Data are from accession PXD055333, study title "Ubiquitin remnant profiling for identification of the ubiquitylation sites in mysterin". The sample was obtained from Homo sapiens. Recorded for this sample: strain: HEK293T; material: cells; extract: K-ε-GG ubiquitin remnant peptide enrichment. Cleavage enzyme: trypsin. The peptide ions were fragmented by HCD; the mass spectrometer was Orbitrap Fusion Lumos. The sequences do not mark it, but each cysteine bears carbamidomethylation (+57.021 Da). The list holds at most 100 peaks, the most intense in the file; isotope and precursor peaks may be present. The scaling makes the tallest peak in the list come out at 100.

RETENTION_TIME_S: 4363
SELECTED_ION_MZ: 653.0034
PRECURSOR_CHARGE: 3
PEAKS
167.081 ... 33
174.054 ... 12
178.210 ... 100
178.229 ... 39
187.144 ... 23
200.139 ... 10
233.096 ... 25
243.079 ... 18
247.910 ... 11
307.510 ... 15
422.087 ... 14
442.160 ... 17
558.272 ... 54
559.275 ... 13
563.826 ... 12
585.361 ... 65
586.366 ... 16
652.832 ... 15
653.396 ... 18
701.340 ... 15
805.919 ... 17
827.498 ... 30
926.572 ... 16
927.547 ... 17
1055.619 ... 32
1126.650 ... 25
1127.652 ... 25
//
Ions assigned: 585.361 y5, 827.498 y6, 926.572 y7, 1055.619 y8, 1126.650 y9, 563.826 y9²⁺, 243.079 b2-H2O, 233.096 a2, 586.366 y5 M+1, 1127.652 y9 M+1
Top candidate: EMQDVDLAEVK(gg)PLVEK
Est. probability: 90%
Modifications: a diglycine remnant of ubiquitin on K11
Chemical formula: C84H141N21O30S
Theoretical neutral mass: 1955.9874 Da
Share of listed intensity explained: 39%
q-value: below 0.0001
Organism: Homo sapiens
Precursor neutral mass: 1955.988 Da